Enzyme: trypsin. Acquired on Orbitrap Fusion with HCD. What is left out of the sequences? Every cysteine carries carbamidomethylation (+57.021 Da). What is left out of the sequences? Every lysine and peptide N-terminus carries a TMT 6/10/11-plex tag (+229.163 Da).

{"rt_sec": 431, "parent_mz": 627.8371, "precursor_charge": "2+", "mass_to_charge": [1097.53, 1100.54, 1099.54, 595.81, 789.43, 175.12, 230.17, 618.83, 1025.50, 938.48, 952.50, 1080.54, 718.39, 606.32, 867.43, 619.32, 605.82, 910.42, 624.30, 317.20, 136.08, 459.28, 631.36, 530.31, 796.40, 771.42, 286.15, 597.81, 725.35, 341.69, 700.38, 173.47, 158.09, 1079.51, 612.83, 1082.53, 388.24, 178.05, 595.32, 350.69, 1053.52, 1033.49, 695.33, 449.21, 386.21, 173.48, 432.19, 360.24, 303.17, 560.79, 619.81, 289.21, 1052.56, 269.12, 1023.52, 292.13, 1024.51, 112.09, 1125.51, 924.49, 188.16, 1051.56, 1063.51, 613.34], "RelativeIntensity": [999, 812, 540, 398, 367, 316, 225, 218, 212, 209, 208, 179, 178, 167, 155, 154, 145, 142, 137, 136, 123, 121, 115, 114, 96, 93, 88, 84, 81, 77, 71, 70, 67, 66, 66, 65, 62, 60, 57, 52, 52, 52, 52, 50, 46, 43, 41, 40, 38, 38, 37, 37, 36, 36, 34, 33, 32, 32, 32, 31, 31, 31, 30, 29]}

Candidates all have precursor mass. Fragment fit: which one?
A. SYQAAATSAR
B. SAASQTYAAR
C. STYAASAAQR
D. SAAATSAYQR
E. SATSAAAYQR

Candidate D, SAAATSAYQR. A count of matched b and y ions gives 4 for A, 8 for B, 6 for C, 16 for D and 10 for E.

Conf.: confident
Fragment assignments: 175.12 is y1; 303.17 is y2; 624.30 is y5; 725.35 is y6; 796.40 is y7; 867.43 is y8; 938.48 is y9; 317.20 is b1; 388.24 is b2; 459.28 is b3; 530.31 is b4; 631.36 is b5; 718.39 is b6; 789.43 is b7; 952.50 is b8; 1080.54 is b9; 158.09 is y1-NH3; 286.15 is y2-NH3; 449.21 is y3-NH3; 613.34 is b5-H2O; 700.38 is b6-H2O; 771.42 is b7-H2O; 1063.51 is b9-NH3; 289.21 is a1; 360.24 is a2; 1052.56 is a9; 618.83 is parent-H2O++; 619.32 is parent-NH3++; 292.13 is YQ internal; 112.09 is imm R-NH3; 136.08 is imm Y; 230.17 is cleaved tag